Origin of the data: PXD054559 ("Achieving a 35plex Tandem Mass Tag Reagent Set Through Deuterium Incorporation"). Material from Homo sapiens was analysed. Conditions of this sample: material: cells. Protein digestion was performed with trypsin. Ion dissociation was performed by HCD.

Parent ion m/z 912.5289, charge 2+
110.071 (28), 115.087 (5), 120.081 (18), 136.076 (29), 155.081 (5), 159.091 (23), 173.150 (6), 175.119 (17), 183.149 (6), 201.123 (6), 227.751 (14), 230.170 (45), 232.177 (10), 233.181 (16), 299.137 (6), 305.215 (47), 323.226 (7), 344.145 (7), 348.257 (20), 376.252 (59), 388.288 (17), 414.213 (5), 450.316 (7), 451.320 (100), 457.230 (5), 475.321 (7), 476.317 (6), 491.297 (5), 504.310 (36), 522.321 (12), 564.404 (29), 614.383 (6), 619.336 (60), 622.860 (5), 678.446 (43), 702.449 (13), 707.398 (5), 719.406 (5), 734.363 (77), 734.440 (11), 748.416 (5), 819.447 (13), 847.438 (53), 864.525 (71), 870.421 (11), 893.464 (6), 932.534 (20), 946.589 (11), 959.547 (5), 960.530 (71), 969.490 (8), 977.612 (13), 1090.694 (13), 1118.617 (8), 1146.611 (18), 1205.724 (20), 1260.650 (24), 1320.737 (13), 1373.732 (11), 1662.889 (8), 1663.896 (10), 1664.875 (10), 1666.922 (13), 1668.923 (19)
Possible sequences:
  (tmtpro)-AQN(deam)DLIWNIK(tmtpro), 0.99
Precursor mass error: -0.3 ppm | Explained intensity: 62% | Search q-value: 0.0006 | Protein: Poly [ADP-ribose] polymerase 1 (PARP1, P09874) | Organism: Homo sapiens | Neutral mass: 1823.043 Da | Residues whose order the peaks leave open: none
Marked peaks: Imm-W = 159.091; tag ion = 305.215; int N(deam)DL = 344.145; a(1) = 348.257; b(1) = 376.252; int IWN = 414.213; y(1) = 451.320; int N(deam)DLI = 457.230; a(2) = 476.317; b(2) = 504.310; y(2) = 564.404; b(3) = 619.336; y(3) = 678.446; b(4) = 734.363; y(4) = 864.525; a(6) = 932.534; b(6) = 960.530; y(5) = 977.612; y(6) = 1090.694; a(7) = 1118.617; b(7) = 1146.611; y(7) = 1205.724; b(8) = 1260.650; y(8) = 1320.737; b(9) = 1373.732